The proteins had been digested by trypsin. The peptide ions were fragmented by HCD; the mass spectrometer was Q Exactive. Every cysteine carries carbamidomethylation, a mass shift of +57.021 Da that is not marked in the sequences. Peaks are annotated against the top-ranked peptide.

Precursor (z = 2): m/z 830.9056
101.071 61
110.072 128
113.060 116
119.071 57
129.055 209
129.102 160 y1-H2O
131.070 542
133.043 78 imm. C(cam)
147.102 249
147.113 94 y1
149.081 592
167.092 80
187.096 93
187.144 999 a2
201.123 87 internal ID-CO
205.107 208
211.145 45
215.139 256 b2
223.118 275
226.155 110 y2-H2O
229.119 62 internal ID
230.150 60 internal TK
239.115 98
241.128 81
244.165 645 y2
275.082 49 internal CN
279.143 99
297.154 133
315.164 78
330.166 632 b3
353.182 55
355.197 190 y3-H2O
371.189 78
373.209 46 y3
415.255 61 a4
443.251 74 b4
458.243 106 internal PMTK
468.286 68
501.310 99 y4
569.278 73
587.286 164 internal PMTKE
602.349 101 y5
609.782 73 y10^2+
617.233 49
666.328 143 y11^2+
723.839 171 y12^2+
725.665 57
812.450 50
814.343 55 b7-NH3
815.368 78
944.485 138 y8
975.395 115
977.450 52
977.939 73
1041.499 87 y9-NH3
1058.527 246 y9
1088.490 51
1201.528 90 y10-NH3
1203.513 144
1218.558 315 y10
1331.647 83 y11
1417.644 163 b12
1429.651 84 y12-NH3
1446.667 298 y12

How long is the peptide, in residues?
It has 14 residues.

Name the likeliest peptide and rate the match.
TIDLCNNPMTKEPK
Estimated probability: 99%

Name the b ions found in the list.
b2, b3, b4 and b12.

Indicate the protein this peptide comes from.
UDP-glucose:glycoprotein glucosyltransferase 1 (UGGT1, Q9NYU2), residues 1489 to 1502.